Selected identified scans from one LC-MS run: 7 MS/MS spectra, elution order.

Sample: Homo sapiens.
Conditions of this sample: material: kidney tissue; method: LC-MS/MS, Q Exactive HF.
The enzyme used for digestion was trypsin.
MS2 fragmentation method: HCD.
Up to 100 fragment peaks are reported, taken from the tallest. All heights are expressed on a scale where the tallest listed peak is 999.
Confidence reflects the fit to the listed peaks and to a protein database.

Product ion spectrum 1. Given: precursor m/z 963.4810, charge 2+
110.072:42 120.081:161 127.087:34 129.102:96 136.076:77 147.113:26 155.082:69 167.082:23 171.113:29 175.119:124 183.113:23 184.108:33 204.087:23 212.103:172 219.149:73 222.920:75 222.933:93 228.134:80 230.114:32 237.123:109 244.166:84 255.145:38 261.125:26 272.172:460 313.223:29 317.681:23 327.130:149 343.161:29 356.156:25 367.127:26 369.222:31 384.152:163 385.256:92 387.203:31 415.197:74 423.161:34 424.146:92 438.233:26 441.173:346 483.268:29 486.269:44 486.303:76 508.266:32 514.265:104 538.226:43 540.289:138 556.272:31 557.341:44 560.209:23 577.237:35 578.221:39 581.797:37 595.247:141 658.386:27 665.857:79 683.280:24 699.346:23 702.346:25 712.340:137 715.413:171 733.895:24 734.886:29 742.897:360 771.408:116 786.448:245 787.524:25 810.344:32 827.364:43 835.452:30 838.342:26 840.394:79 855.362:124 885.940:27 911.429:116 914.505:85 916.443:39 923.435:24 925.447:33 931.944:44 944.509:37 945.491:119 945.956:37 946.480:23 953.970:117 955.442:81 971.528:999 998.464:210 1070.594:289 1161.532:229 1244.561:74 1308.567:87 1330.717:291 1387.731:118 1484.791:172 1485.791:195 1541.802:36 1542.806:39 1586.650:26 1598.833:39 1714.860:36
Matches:
1. [Acetyl]-NGNGGPGPYVGQAGTATLPR, 99%
Peak annotations:
internal GP-CO 127.087
Y immonium 136.076
internal GP 155.082
y1 175.119
internal GGP 212.103
internal AGT 230.114
y2-NH3 255.145
internal PY 261.125
y2 272.172
y3 385.256
internal PGPY 415.197
y10^2 486.269
y4 486.303
internal PGPYV 514.265
y5 557.341
y6 658.386
y13^2 665.857
y7 715.413
y15-H2O^2 733.895
y15^2 742.897
y16^2 771.408
y8 786.448
b9-H2O 838.342
y9 914.505
y10 971.528
y11 1070.594
y13 1330.717
y14 1387.731
y15 1484.791
y15 M+1 1485.791
y16 1541.802
y16 M+1 1542.806
y17 1598.833

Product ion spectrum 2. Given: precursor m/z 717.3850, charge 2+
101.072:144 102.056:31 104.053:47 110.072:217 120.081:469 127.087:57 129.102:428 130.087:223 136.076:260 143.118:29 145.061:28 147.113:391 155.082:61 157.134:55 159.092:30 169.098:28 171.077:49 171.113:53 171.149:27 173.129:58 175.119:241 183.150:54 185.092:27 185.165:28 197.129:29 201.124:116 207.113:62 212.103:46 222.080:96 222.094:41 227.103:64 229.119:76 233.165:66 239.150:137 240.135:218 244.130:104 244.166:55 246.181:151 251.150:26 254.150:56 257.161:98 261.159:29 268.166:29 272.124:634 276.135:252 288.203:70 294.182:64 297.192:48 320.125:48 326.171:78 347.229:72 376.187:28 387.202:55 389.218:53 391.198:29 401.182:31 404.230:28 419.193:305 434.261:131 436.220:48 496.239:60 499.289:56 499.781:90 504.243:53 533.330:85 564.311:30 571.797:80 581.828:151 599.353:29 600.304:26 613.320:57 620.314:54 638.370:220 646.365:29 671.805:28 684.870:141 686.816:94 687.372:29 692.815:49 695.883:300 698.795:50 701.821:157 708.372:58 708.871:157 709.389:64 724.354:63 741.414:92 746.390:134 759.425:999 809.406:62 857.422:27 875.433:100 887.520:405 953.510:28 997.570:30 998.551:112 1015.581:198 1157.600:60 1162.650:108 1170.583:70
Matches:
1. [Carbamyl]-DLFQKPEVSTVK, 99%
Peak annotations:
Q immonium 101.072
E immonium 102.056
F immonium 120.081
y1-H2O 129.102
y1-NH3 130.087
y1 147.113
internal TV-CO 173.129
internal TV 201.124
internal PE 227.103
internal EV 229.119
internal LF-CO 233.165
a2 244.130
y2 246.181
internal QK 257.161
internal LF 261.159
b2 272.124
internal FQ 276.135
internal PEV 326.171
y3 347.229
internal LFQ 389.218
a3 391.198
b3-H2O 401.182
internal FQK 404.230
b3 419.193
y4 434.261
y9-H2O^2 499.289
y9-NH3^2 499.781
y5 533.330
y10^2 581.828
internal PEVSTV 613.320
y11^2 638.370
parent-NH3^2 708.871
y7-H2O 741.414
y7 759.425
y8 887.520
y9-H2O 997.570
y9-NH3 998.551
y9 1015.581
y10 1162.650
b10-H2O 1170.583

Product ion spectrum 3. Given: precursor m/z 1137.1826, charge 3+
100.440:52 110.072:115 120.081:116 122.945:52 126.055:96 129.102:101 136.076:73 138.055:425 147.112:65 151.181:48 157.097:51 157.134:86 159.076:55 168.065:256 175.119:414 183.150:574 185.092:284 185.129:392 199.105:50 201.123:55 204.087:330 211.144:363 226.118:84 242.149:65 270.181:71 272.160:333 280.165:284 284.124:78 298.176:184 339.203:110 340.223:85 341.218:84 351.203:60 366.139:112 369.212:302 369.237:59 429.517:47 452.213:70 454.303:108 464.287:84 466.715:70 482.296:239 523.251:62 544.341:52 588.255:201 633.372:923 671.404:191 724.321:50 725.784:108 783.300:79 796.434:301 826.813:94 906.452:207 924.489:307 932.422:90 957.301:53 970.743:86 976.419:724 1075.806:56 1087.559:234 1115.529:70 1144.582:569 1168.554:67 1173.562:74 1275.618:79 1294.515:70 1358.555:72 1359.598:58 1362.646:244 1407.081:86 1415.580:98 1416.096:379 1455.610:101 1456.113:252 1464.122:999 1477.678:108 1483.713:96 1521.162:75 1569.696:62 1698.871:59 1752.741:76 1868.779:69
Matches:
1. LASPLPPQEASNHAQDC[Carbamidomethyl]DDSMGYQYPFTLR selected as M+1, 90%
Peak annotations:
H immonium 110.072
F immonium 120.081
Y immonium 136.076
internal SP-CO 157.097
a2 157.134
internal AS 159.076
y1 175.119
internal PL-CO 183.150
internal SP 185.092
b2 185.129
internal PL 211.144
internal PQ 226.118
b3 272.160
internal SPL-H2O 280.165
internal SPL 298.176
a4 341.218
b4-H2O 351.203
b4 369.212
internal PPQE 452.213
a5 454.303
b5-H2O 464.287
b5 482.296
internal PPQEA 523.251
y5 633.372
y6 796.434
y7 924.489
y8 1087.559
y9 1144.582
y10 1275.618
y22-NH3^2 1294.515
y23-NH3^2 1358.555
y11 1362.646
y24-NH3^2 1407.081
y24^2 1415.580
y25-NH3^2 1455.610
y25-NH3^2 M+1 1456.113
y25^2 1464.122
y12 1477.678
y14 1752.741

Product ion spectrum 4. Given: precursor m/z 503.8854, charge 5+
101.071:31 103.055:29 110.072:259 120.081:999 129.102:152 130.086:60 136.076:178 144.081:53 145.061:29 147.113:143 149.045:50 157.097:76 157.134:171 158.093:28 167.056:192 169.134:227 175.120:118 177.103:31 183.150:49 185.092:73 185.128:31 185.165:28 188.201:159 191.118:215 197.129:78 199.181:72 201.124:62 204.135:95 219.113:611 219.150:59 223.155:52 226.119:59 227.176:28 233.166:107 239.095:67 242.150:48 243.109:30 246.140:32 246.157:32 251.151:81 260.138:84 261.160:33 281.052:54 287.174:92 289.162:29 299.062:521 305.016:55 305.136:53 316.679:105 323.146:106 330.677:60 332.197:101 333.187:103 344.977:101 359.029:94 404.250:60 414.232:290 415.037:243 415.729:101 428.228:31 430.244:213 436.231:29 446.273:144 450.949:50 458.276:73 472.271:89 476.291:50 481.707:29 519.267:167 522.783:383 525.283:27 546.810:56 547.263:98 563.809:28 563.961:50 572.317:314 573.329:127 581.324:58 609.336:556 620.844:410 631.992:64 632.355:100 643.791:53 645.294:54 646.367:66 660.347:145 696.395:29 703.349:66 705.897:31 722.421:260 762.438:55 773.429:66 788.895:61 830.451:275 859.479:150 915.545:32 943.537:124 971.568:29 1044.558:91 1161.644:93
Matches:
1. FALPSPQHILGLPVGQHIYLSAR selected as M+1, 90%
Peak annotations:
Q immonium 101.071
H immonium 110.072
F immonium 120.081
internal VG-CO 129.102
Y immonium 136.076
internal VG 157.097
internal AL-CO 157.134
y1-NH3 158.093
internal PV-CO 169.134
y1 175.120
internal PS 185.092
internal AL 185.128
a2 191.118
internal PV 197.129
internal IL-CO 199.181
internal LS 201.124
b2 219.113
internal HI-CO 223.155
internal PQ 226.119
internal IL 227.176
y2 246.157
internal HI 251.151
internal GQH 323.146
b3 332.197
y3 333.187
y11^3 414.232
y7^2 430.244
internal GQHI 436.231
y4 446.273
internal PVGQH 519.267
y9^2 522.783
internal PSPQH 547.263
y10-NH3^2 563.809
y10^2 572.317
b11^2 581.324
y5 609.336
y11^2 620.844
internal PVGQHI 632.355
internal PQHILG 646.367
internal PSPQHI 660.347
y13^2 705.897
y6 722.421
y14^2 762.438
y7 859.479
y9 1044.558
b11 1161.644

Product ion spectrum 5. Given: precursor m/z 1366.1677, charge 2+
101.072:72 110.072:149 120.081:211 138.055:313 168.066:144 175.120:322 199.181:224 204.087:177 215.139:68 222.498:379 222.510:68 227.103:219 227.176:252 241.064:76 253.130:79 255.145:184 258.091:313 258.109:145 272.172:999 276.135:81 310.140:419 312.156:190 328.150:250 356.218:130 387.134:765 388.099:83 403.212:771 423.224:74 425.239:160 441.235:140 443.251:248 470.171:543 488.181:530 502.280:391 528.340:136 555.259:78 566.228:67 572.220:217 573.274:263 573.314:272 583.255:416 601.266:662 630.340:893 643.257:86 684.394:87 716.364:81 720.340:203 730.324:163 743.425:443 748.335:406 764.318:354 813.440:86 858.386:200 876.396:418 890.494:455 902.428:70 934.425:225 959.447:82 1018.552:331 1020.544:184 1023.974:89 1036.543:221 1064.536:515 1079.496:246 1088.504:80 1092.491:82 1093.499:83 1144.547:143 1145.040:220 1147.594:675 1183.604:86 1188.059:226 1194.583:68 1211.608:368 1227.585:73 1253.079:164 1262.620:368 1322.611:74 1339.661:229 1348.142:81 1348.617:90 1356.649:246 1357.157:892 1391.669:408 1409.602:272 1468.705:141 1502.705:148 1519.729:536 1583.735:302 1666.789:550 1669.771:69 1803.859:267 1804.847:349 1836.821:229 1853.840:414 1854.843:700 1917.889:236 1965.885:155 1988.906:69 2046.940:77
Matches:
1. LLESLQENHFQEDEQFLGAVMPR selected as M+1, 90%
Peak annotations:
Q immonium 101.072
H immonium 110.072
F immonium 120.081
y1 175.120
a2 199.181
b2 227.176
y2-NH3 255.145
internal QE 258.109
y2 272.172
internal FQ 276.135
b3 356.218
y3 403.212
b4-H2O 425.239
b4 443.251
y4 502.280
y5 573.314
y6 630.340
b6 684.394
y7 743.425
b7 813.440
y8 890.494
y15^2 902.428
y16^2 959.447
y9 1018.552
y17^2 1023.974
a9 1036.543
b9 1064.536
y19^2 1144.547
y19^2 M+1 1145.040
y10 1147.594
a10 1183.604
y20^2 1188.059
b10-NH3 1194.583
b10 1211.608
y11 1262.620
b11 1339.661
parent-H2O^2 1356.649
parent-NH3^2 1357.157
y12 1391.669
b12 1468.705
y13-NH3 1502.705
y13 1519.729
b13 1583.735
y14 1666.789
y15 1803.859
y15 M+1 1804.847
y16 1917.889
y17 2046.940

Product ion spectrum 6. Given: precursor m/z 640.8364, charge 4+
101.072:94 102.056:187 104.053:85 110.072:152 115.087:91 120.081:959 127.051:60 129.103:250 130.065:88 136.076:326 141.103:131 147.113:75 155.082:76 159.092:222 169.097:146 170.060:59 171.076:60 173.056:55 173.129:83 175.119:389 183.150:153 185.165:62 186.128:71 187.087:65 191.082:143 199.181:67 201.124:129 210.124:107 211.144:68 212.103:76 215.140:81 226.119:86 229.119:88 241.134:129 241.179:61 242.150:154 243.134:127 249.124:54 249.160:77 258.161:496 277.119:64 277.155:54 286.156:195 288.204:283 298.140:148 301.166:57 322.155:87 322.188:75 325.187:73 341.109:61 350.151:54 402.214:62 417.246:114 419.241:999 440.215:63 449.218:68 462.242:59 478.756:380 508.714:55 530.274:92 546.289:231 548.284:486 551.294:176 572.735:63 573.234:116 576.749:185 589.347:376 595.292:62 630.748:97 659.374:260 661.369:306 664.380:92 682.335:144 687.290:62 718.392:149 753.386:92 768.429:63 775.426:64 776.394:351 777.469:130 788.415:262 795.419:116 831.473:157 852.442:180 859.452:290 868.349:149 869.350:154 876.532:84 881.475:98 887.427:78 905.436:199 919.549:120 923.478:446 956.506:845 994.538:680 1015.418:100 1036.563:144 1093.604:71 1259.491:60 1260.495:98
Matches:
1. AATHGLMLGALQGDGPLPAELEELR selected as M+1, 90%
Peak annotations:
Q immonium 101.072
E immonium 102.056
M immonium 104.053
H immonium 110.072
a2 115.087
y1 175.119
b3-H2O 226.119
internal LGA 242.150
y2 288.204
internal PAE 298.140
y3 417.246
b10^2 462.242
y8^2 478.756
y4 546.289
b6 551.294
y5 659.374
b7 682.335
y14-H2O^2 753.386
y6 788.415
b8 795.419
b9 852.442
y7 859.452
b10 923.478
y8 956.506
b11 1036.563

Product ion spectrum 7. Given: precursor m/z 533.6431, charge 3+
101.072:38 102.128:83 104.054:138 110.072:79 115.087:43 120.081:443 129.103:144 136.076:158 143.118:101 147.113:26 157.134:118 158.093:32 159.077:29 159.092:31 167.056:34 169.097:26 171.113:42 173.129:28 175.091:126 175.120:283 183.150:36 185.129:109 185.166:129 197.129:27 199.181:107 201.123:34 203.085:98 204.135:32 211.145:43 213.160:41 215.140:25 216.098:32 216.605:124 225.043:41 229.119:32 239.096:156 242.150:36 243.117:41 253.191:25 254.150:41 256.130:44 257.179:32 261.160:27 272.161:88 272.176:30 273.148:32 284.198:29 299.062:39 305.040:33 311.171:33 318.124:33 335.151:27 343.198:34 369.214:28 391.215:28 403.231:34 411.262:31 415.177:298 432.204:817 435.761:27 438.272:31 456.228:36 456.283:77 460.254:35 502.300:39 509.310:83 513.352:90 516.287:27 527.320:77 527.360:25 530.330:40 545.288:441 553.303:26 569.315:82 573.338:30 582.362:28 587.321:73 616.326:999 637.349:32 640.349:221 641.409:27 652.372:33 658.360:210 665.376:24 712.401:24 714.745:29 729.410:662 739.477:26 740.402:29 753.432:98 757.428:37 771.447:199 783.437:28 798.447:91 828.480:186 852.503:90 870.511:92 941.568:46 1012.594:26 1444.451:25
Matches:
1. MALGTLALVLALPC[Carbamidomethyl]R, 99%
Peak annotations:
M immonium 104.054
internal LG-CO 143.118
internal AL-CO 157.134
y1-NH3 158.093
internal GT 159.077
internal LG 171.113
a2 175.091
y1 175.120
internal LP-CO 183.150
internal AL 185.129
internal LV-CO 185.166
internal TL-H2O 197.129
b2 203.085
internal LP 211.145
internal LV 213.160
internal TL 215.140
y3^2 216.605
internal ALG 242.150
internal LGT-H2O 254.150
internal LGT 272.161
y4^2 273.148
internal ALV 284.198
y2-NH3 318.124
y2 335.151
internal ALGT 343.198
y3-NH3 415.177
y3 432.204
b5-H2O 456.228
y4 545.288
b6-H2O 569.315
b6 587.321
y5 616.326
b7-H2O 640.349
b7 658.360
y6 729.410
b8-H2O 753.432
b8 771.447
y7 828.480
b9-H2O 852.503
b9 870.511
y8 941.568
y9 1012.594